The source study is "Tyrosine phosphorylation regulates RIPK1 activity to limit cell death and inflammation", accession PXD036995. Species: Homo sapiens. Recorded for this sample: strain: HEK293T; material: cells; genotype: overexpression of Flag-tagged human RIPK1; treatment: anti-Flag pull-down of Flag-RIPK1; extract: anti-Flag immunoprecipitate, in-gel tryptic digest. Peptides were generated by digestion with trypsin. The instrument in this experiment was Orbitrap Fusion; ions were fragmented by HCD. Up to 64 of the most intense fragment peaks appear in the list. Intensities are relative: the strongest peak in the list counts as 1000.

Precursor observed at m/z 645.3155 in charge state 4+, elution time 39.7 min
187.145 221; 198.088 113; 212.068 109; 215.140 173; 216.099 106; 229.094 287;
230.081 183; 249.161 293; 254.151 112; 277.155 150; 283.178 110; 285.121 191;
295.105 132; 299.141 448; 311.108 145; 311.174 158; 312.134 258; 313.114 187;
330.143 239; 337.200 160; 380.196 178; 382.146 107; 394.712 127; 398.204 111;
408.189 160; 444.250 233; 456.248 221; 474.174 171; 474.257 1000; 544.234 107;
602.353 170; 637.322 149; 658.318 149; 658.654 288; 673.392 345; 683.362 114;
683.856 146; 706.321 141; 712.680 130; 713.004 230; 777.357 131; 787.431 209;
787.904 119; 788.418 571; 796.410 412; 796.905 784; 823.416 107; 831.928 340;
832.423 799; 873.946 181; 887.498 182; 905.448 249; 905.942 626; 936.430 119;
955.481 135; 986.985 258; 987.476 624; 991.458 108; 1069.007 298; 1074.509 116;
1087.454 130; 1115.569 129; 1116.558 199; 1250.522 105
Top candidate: NGGTLYYM[+15.9949]APEHLNDVNAKPTEK
Estimated confidence: 99%
Modified residues: oxidation on M8; Source protein: Receptor-interacting serine/threonine-protein kinase 1 (RIPK1, Q13546); Position in protein: 186-208; Organism: Homo sapiens; Measured neutral mass: 2577.233 Da; Stretches of unproven order: N1-G3, P10-E11, H12-L13, N14-V16, P20-K23
Labelled peaks: 198.09 internal GGT-H2O, 212.07 b3-NH3, 216.10 internal GGT, 229.09 b3, 312.13 b4-H2O, 313.11 b4-NH3, 330.14 b4, 337.20 y6²⁺, 380.20 internal EHL, 382.15 internal YM[+15.9949]A, 456.25 y4-H2O, 474.17 internal YYM[+15.9949], 474.26 y4, 602.35 y5, 658.32 y17³⁺, 658.65 y17³⁺+i, 673.39 y6, 683.36 y12²⁺, 706.32 internal PEHLND, 712.68 y18³⁺, 787.43 y7, 787.90 y14-NH3²⁺, 796.41 y14²⁺, 796.91 y14²⁺+i, 823.42 y15-NH3²⁺, 831.93 y15²⁺, 905.45 y16²⁺, 986.99 y17²⁺, 1115.57 y10